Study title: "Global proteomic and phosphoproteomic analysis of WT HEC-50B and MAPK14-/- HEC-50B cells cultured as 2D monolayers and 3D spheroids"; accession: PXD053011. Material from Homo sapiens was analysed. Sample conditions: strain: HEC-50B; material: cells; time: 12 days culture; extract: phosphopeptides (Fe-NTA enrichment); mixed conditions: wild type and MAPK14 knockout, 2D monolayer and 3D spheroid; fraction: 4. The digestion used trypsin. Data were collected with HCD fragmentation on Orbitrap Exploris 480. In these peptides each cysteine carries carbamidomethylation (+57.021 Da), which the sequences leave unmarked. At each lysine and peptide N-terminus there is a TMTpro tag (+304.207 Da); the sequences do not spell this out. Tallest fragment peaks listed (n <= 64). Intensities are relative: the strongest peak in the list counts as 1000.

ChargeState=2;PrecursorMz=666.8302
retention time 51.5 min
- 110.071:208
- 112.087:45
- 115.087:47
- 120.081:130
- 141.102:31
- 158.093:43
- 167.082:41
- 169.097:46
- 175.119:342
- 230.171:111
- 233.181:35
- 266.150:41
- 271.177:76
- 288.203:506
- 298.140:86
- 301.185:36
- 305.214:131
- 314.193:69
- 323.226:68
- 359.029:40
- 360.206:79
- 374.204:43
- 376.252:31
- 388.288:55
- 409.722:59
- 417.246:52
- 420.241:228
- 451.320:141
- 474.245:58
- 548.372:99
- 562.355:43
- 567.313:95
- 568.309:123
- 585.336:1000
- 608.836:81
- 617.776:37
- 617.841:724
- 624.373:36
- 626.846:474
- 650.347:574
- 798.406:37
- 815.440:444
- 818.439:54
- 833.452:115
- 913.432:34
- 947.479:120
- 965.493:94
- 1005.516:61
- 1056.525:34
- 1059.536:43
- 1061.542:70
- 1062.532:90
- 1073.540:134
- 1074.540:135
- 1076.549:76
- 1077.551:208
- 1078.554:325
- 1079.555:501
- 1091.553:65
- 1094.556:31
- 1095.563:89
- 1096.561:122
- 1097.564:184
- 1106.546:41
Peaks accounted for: 175.12 (y1 +R); 288.20 (y2 +L); 417.25 (y3 +E); 585.34 (y5 +PA); 420.24 (b1 +D); 567.31 (b2 +F); 158.09 (y1-NH3); 271.18 (y2-NH3); 568.31 (y5-NH3); 815.44 (y7-H3PO4); 650.35 (b3-H3PO4); 818.44 (b5-H3PO4); 947.48 (b6-H3PO4); 617.84 (precursor-H3PO4(2+)); 141.10 (internal PA-CO); 169.10 (internal PA); 298.14 (internal PAE); 112.09 (Imm-R-NH3); 120.08 (Imm-F); 305.21 (tag ion)
Candidate sequences:
1) DFT(ph)PAELR	near certain
Formula: C50[13C]7H91N12[15N]2O20P; Calculated monoisotopic mass: 1331.6447 Da; Precursor mass error: +0.8 ppm; Backbone bonds with an ion: 6 of 7; Neutral mass: 1331.646 Da; Order not shown by the fragments: P4-A5